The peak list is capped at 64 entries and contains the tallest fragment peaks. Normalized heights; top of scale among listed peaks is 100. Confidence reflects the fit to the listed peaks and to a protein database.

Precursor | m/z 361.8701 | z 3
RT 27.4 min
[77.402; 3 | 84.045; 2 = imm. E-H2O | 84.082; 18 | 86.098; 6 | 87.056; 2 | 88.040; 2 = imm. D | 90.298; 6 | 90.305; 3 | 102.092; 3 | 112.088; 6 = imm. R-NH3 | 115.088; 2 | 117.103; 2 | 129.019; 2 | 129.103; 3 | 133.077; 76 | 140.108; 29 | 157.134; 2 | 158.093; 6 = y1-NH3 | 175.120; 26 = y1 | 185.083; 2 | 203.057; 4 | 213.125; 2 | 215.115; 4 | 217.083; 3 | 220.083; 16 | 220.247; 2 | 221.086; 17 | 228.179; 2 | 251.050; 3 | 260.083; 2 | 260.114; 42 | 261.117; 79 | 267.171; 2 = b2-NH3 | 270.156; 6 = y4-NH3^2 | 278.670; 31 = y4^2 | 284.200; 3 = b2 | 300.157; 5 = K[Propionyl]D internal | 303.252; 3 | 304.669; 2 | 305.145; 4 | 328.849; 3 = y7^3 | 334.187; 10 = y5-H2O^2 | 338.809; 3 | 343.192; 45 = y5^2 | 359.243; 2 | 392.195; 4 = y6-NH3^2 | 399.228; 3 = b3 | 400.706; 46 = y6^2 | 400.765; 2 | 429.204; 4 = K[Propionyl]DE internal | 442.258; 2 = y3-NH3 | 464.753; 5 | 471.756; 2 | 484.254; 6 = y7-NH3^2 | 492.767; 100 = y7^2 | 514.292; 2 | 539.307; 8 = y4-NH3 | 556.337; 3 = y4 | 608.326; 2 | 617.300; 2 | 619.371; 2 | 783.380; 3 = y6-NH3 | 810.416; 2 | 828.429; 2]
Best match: VK[Propionyl]DEPQRR
Estimated probability: 0.90
Not ruled out: -
Modifications: propionylation on K2
Calculated mass: 1082.5833 Da
Explained intensity: 47%
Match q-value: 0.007
Observed mass: 1082.588 Da
Residues whose order the peaks leave open: P5-R7

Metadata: organism=Homo sapiens. The sample: strain: U2OS; material: cells (histone gel bands from total extract). The protein sample was treated with trypsin for digestion. Mass spectrometer Q Exactive HF, fragmentation HCD.